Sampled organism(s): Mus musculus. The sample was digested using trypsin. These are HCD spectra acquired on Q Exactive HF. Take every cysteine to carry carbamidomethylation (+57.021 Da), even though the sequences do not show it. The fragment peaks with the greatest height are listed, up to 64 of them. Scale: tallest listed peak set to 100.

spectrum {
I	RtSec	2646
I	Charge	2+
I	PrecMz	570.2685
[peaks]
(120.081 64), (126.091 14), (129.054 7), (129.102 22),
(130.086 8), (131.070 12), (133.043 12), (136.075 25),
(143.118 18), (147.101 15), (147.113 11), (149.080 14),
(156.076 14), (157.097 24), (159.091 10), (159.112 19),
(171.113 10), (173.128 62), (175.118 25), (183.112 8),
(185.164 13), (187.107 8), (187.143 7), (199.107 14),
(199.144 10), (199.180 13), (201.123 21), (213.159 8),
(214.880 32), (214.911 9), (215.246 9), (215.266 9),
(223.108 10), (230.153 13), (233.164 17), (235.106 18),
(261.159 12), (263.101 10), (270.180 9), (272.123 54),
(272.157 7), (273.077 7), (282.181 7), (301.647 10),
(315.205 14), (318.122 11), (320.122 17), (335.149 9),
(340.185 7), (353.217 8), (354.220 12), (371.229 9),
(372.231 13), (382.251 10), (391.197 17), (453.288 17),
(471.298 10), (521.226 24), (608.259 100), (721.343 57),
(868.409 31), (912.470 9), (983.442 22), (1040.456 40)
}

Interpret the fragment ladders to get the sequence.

The precursor appears at m/z 570.2685 with charge 2+; its neutral mass is 1138.522 Da.

y ions in order from the C-terminus, measured from water plus a proton (19.018):
y1 175.118: +156.100 = R
y2 335.149: +160.031 = C(+57.02)
y3 521.226: +186.077 = W
y4 608.259: +87.033 = S
y5 721.343: +113.084 = L/I
y6 868.409: +147.066 = F
y7 983.442: +115.033 = D
y8 1040.456: +57.014 = G
Gap from the last y ion to MH+: 99.07 = V

The b series is read from the N-terminus and starts from a proton (1.007):
b? 157.097: +156.090 = a gap that may be R, or G + V (this step gives no order)
b? 272.123: +115.026 = D

VGDFLSWCR, calculated mass 1138.523 Da, is the peptide that was matched. The masses do not tell L from I, so that choice is not read from the ladders.

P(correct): 99%
Ion assignments: 608.259 is y4, 120.081 is F immonium, 173.128 is LS-CO internal, 721.343 is y5, 272.123 is b3, 1040.456 is y8, 868.409 is y6, 175.118 is y1, 157.097 is b2, 521.226 is y3, 129.102 is a2, 983.442 is y7, 201.123 is LS internal, 235.106 is DF-CO internal, 320.122 is GDF internal, 233.164 is FL-CO internal, 133.043 is C(cam) immonium, 261.159 is FL internal, 318.122 is y2-NH3, 159.091 is W immonium, 263.101 is DF internal, 335.149 is y2, 183.112 is LS-H2O internal